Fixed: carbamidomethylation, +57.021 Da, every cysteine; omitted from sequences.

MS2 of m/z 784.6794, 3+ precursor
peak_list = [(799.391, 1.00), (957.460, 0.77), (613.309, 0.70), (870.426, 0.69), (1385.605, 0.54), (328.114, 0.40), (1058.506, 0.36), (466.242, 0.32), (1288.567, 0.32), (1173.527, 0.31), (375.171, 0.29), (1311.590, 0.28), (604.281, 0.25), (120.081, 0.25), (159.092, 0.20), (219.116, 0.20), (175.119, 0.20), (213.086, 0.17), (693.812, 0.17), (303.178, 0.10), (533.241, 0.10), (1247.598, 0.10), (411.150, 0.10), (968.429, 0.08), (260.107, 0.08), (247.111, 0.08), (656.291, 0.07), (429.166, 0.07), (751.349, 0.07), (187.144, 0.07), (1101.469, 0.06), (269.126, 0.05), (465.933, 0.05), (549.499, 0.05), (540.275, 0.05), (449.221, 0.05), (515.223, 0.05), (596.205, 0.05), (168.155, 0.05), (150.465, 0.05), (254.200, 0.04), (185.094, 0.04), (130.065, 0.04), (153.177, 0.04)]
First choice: M[Oxidation]VQSAAFTDPDDTSAWFYQR (prob. 99%)
Modifications: oxidation on M1
Calculated monoisotopic mass: 2351.0165 Da
Error: -0.0 ppm
Backbone bonds with an ion: 16 of 19
Observed mass: 2351.016 Da
Labelled peaks: 120.081 is imm(F), 159.092 is imm(W), 175.119 is y1, 185.094 is DP-CO internal, 213.086 is DP internal, 219.116 is a2, 247.111 is b2, 303.178 is y2, 328.114 is DPD internal, 375.171 is b3, 429.166 is TDPD internal, 449.221 is y3-NH3, 466.242 is y3, 515.223 is b5-H2O, 533.241 is b5, 540.275 is b6-CH4SO, 604.281 is b6, 613.309 is y4, 751.349 is b7, 799.391 is y5, 870.426 is y6, 957.460 is y7, 1058.506 is y8, 1173.527 is y9, 1288.567 is y10, 1385.605 is y11

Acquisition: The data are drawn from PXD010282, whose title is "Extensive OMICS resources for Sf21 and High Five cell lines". Organisms in this study: Spodoptera frugiperda and Trichoplusia ni. Experimental condition: strain: High Five; material: cells; extract: tryptic peptides, high pH reversed-phase prefractionated; method: MaxQuant Andromeda peak list, HCD FTMS. The protein sample was treated with trypsin for digestion. The software merged each recognised isotope cluster into one peak at charge 1.